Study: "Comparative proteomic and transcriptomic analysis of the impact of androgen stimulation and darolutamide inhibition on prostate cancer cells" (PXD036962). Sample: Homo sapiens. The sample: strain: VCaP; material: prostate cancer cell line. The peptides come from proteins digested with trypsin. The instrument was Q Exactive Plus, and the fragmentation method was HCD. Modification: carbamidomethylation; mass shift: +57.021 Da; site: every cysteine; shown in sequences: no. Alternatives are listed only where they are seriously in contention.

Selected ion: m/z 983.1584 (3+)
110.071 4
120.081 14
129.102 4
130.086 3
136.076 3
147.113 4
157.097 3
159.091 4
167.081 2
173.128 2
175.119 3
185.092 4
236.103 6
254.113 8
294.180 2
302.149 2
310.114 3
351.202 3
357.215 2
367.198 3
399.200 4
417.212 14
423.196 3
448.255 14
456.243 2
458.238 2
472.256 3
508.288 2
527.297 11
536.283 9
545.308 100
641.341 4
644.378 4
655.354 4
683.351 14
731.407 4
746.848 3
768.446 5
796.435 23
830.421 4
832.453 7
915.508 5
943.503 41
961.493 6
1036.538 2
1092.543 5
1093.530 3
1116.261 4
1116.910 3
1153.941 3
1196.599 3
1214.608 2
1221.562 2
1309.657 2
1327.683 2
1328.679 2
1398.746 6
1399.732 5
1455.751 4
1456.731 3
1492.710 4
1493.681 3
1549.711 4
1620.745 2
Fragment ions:
y1 +K	147.113
y2 +F	294.180
y3 +G	351.202
y4 +P	448.255
y5 +P	545.308
y6 +V	644.378
y7 +S	731.407
y8 +T	832.453
y9 +E	961.493
y10 +M	1092.543
y11 +E	1221.562
y14 +PSS	1492.710
y14 2+	746.848
y15 +G	1549.711
y16 +A	1620.745
b3 +HGD	310.114
b4 +L	423.196
b5 +L	536.283
b6 +F	683.351
b7 +L	796.435
b8 +F	943.503
b8 2+	472.256
b11 +PSS	1214.608
b12 +L	1327.683
b13 +A	1398.746
b14 +G	1455.751
y1-H2O	129.102
y1-NH3	130.086
b11-H2O	1196.599
b12-H2O 2+	655.354
a5	508.288
a8	915.508
int PS-CO	157.097
int PS-H2O	167.081
int PS	185.092
int PGF	302.149
int PPGF	399.200
int PSSLA	456.243
imm. H	110.071
imm. F	120.081
b12 isotope	1328.679
Top candidate: HGDLLFLFPSSLAGPSSEMETSVPPGFK
Est. probability: 0.99
Modified residues: none | Elemental formula: C135H203N31O41S | Theoretical neutral mass: 2946.4473 Da | Precursor mass error: +2.0 ppm | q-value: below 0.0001 | Protein: Nuclear protein localization protein 4 homolog (NPLOC4, Q8TAT6) | Residues: 71-98 | Organism: Homo sapiens